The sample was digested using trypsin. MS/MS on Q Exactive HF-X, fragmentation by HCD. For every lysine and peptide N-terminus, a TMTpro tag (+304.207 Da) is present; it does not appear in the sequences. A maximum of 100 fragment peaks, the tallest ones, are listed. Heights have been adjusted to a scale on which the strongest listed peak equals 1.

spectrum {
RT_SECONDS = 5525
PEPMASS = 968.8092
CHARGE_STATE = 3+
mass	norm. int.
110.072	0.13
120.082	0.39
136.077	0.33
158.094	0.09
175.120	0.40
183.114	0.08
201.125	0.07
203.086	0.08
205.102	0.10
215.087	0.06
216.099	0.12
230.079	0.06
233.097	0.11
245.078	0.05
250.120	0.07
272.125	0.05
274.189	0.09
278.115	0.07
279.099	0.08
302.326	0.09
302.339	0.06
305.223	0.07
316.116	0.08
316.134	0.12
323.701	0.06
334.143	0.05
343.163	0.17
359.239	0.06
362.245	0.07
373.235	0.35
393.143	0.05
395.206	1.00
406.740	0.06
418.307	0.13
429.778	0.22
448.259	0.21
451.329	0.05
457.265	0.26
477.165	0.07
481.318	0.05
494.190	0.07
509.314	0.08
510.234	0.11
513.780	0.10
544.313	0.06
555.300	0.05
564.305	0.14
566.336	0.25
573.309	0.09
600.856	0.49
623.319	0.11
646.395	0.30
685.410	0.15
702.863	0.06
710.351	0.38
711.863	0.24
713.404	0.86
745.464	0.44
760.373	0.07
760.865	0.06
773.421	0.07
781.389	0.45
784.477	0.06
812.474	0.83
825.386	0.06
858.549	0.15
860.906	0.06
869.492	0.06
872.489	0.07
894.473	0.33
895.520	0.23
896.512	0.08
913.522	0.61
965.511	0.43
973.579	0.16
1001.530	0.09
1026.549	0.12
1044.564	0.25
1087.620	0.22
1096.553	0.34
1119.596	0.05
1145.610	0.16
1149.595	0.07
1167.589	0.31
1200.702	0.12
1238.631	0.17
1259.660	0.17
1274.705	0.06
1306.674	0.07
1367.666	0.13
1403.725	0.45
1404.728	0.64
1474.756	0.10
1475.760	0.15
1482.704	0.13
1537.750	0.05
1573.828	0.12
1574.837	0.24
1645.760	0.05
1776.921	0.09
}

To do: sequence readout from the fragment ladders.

The precursor, m/z 968.8092 with charge state 3+, has neutral mass 2903.406 Da.

The y ions, taken from the C-terminus, build up from water plus a proton (19.018):
y1 175.120: +156.102 = R
y3 395.206: +220.086 = possibly G + Y (order not shown)
y4 510.234: +115.028 = a mass that would fit D
y5 623.319: +113.085 = L/I
y6 710.351: +87.032 = S
y7 781.389: +71.038 = A
y8 894.473: +113.084 = L/I
y9 965.511: +71.038 = A
y10 1096.553: +131.042 = M
y11 1167.589: +71.036 = A
y12 1238.631: +71.042 = A
y13 1367.666: +129.035 = E
y14 1482.704: +115.038 = D
y15 1645.760: +163.056 = Y
Whole peptide (MH+) minus the last y ion: 1258.65 = a gap that this step does not resolve

b ions, from the N-terminus, starting at a proton (1.007):
b1 362.245: +361.238 = G with the terminal +304.21
b2 509.314: +147.069 = F
b3 566.336: +57.022 = G
b4 713.404: +147.068 = F
b5 812.474: +99.070 = V
b6 913.522: +101.048 = T
b7 1044.564: +131.042 = M
b8 1145.610: +101.046 = T
b9 1259.660: +114.050 = N
b11 1537.750: +278.090 = possibly D + Y, or F + M, or M + M(+15.99) (order not shown)

Result: GFGFVTMTNYDEAAMALASL<gap 115.028><gap 220.086>R, incomplete where a mass is shown. I and L are not distinguished.

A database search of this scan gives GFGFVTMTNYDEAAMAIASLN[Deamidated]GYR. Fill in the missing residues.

Gap 115.028 -> N[Deamidated] (115.027)
Gap 220.086 -> GY (220.085)
Total: 2903.379 Da calculated, 2903.406 Da from the precursor.

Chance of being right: 99%
Annotated peaks: 175.120: y1; 395.206: y3; 510.234: y4; 623.319: y5; 710.351: y6; 781.389: y7; 894.473: y8; 965.511: y9; 1096.553: y10; 1167.589: y11; 1238.631: y12; 1367.666: y13; 1482.704: y14; 1645.760: y15; 362.245: b1; 509.314: b2; 566.336: b3; 713.404: b4; 812.474: b5; 913.522: b6; 1044.564: b7; 1145.610: b8; 1259.660: b9; 1537.750: b11; 158.094: y1-NH3; 1149.595: y11-H2O; 1026.549: b7-H2O; 481.318: a2; 784.477: a5; 183.114: internal VT-H2O; 201.125: internal VT; 203.086: internal AM; 205.102: internal TM-CO; 215.087: internal TM-H2O; 216.099: internal TN; 233.097: internal TM; 245.078: internal DE; 250.120: internal NY-CO; 272.125: internal EAA; 278.115: internal NY; 279.099: internal YD; 316.116: internal DEA; 316.134: internal TMT-H2O; 334.143: internal TMT; 393.143: internal NYD; 494.190: internal TNYD; 120.082: imm F; 136.077: imm Y